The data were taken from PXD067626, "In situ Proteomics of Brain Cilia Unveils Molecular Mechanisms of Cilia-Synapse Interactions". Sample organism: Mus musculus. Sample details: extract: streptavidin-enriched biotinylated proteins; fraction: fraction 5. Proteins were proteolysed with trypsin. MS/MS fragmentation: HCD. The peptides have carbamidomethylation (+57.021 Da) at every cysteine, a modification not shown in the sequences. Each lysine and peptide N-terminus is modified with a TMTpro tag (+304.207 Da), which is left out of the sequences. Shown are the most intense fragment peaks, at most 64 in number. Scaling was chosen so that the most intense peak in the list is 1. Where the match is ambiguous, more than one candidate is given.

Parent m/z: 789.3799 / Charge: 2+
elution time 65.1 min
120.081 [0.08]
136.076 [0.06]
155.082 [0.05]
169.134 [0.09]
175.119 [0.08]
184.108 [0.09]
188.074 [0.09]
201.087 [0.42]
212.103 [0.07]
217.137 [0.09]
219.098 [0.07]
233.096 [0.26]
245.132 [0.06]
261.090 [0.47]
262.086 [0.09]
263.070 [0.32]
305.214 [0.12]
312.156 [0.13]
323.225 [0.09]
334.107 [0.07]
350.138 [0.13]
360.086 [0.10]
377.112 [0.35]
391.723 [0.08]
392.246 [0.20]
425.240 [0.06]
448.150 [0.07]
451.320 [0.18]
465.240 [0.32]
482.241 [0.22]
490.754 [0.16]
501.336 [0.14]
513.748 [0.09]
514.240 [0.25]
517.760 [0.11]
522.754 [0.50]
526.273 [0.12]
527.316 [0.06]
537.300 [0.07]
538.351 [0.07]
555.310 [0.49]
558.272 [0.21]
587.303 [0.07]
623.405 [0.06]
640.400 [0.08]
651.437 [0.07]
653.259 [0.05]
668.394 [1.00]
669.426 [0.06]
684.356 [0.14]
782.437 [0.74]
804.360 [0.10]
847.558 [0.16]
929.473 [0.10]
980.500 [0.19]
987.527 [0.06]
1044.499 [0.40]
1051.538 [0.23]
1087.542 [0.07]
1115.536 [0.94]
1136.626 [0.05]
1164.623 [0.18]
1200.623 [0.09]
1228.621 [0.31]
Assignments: 219.098 -> y2+ +EA; 350.138 -> y3+ +M; 392.246 -> b1+ +S; 555.310 -> b2+ +Y; 668.394 -> b3+ +L; 782.437 -> b4+ +N; 929.473 -> b5+ +M(ox); 1044.499 -> b6+ +D; 1115.536 -> b7+ +A; 1228.621 -> b8+ +I; 201.087 -> y2-H2O+; 537.300 -> b2-H2O+; 980.500 -> b6-CH4SO+; 1051.538 -> b7-CH4SO+; 1164.623 -> b8-CH4SO+; 527.316 -> a2+; 640.400 -> a3+; 1087.542 -> a7+; 1200.623 -> a8+; 217.137 -> internal-IM-CO; 233.096 -> internal-ME-CO; 245.132 -> internal-IM; 261.090 -> internal-ME; 262.086 -> internal-NM(ox); 263.070 -> internal-M(ox)D; 334.107 -> internal-M(ox)DA; 377.112 -> internal-NM(ox)D; 448.150 -> internal-NM(ox)DA; 136.076 -> imm(Y); 305.214 -> cleaved tag
Suggested sequence: SYLNM(ox)DAIMEA
Estimated confidence: firm
Molecular formula: C61[13C]7H109N13[15N]2O23S2; Calculated mass: 1576.7438 Da; Explained intensity: 65%; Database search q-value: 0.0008; From protein: Propionyl-CoA carboxylase alpha chain, mitochondrial (Pcca, Q91ZA3); Protein's organism: Mus musculus